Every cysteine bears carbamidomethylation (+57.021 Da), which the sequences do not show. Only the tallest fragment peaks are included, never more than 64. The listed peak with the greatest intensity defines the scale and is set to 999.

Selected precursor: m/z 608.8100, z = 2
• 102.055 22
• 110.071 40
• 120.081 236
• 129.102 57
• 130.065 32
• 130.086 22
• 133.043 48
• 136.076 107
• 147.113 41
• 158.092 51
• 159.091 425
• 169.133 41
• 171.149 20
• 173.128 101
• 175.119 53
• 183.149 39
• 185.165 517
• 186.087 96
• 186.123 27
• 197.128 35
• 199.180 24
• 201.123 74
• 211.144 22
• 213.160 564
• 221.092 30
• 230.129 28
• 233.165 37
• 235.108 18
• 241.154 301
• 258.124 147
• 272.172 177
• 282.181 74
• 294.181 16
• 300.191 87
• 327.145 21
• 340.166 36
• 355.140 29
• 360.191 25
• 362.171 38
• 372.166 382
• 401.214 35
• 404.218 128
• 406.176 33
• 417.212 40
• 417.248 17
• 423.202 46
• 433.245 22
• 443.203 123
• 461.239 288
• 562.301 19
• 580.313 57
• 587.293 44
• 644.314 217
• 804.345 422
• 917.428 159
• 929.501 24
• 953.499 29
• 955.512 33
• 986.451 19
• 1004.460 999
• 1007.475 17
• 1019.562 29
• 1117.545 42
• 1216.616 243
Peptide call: VISLCGWEPR (0.99)
Modifications: only the fixed ones
Precursor mass error: -1.3 ppm
Matched intensity: 61%
Source protein: Uncharacterized protein LOC104238148 isoform X1 (LOC104238148, A0A1U7XUZ3)
Position in protein: 274-283
Observed mass: 1215.605 Da
Order not fixed by the main ion series: none
Assignments: 175.119: y(1) | 272.172: y(2) | 401.214: y(3) | 587.293: y(4) | 644.314: y(5) | 804.345: y(6) | 917.428: y(7) | 1004.460: y(8) | 1117.545: y(9) | 213.160: b(2) | 300.191: b(3) | 158.092: y(1)-NH3 | 986.451: y(8)-H2O | 282.181: b(3)-H2O | 185.165: a(2) | 1216.616: precursor | 173.128: internal IS-CO | 201.123: internal IS | 102.055: Imm-E | 133.043: Imm-C(cam) | 159.091: Imm-W

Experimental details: Species of origin: Nicotiana benthamiana. Experimental condition: material: leaf nuclear fractions and isolated Cajal bodies; extract: fluorescence-activated sorted nuclei and particles, crosslink reversed; method: label-free, Orbitrap Exploris 480, top20 HCD; pooled peak list. The proteins underwent trypsin digestion. The peak lists were processed by MaxQuant, which moves fragments of known charge to their 1+ m/z.